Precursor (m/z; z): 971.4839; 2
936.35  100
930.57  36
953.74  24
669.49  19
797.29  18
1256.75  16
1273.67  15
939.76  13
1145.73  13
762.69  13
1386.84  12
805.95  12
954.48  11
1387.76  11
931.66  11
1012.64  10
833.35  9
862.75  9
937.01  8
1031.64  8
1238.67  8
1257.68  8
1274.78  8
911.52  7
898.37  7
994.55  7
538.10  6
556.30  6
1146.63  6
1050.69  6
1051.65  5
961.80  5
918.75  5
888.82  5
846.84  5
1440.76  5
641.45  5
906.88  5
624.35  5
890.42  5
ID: SMLSHIQNTPESDELLK, 0.99
Modifications: none
Formula: C82H136N22O30S
Error: +1.0 ppm
Share of listed intensity explained: 50%
Backbone bonds with an ion: 10 of 16
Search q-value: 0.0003
Protein match: Flagellar protein FliT (fliT, P39740)
Protein's organism: Bacillus subtilis
Observed mass: 1940.953 Da
Order not shown by the fragments: S1-M2, P10-E11, S12-D13, E14-K17
Fragment assignments:
ion	m/z
y8	930.57
b6	669.49
y11-17	1256.75
y11	1273.67
y10	1145.73
y13^2+	762.69
y12	1386.84
y14^2+	805.95
y12 13C	1387.76
y8 13C	931.66
b9	1012.64
y15^2+	862.75
y9	1031.64
b11	1238.67
y11-17 13C	1257.68
y11 13C	1274.78
b8	911.52
b9-18	994.55
b5	556.30
y10 13C	1146.63
b13	1440.76
a6	641.45

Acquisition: The sample comes from Bacillus subtilis subsp. subtilis str. 168. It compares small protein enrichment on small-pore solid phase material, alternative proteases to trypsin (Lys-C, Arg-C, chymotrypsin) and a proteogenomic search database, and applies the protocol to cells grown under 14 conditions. Conditions of this sample: strain: 168 trp+; material: cells (intracellular proteins); extract: Lys-C digest; method: LTQ Orbitrap Elite, CID. The proteins were cleaved with trypsin. Fragmentation mode: CID. Fragment tolerance: 0.5 m/z.